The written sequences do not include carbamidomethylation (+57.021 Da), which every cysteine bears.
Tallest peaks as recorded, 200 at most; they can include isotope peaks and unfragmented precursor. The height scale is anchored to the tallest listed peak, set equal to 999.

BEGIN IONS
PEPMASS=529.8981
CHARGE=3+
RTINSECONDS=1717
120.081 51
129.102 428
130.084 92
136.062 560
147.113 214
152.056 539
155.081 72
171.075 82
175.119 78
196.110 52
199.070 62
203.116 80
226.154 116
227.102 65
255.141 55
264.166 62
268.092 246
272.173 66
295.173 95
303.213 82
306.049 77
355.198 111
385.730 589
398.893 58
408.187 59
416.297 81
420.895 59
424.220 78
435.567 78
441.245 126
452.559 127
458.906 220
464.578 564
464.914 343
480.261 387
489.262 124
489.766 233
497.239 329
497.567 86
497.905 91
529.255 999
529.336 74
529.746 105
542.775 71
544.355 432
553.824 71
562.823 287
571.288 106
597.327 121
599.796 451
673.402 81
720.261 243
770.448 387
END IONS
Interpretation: S[Phospho]ES[Phospho]PKEPEQLRK
Confidence: 99%
Alternative assignments: -
PTMs: phosphorylation on S1 and phosphorylation on S3
Theoretical neutral mass: 1586.6743 Da
Bonds covered: 7 of 11
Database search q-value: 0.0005
Observed mass: 1586.672 Da
Residues whose order the peaks leave open: S1-S3, P4-E6
Interpreted peaks: 147.113 [y1] | 303.213 [y2] | 416.297 [y3] | 544.355 [y4] | 673.402 [y5] | 770.448 [y6] | 385.730 [y6²⁺] | 562.823 [y9²⁺] | 129.102 [y1-H2O] | 130.084 [y1-NH3] | 264.166 [y4-NH3²⁺] | 441.245 [y7-H2O²⁺] | 199.070 [b2-H3PO4] | 720.261 [b6-H3PO4] | 497.239 [precursor-H3PO4³⁺] | 355.198 [PKE internal]

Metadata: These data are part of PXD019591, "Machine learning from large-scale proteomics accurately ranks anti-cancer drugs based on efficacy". The biological source of the sample is Homo sapiens. Sample conditions: material: cancer cell line. Peptides were generated by digestion with trypsin. The peptides were measured on Q Exactive Plus.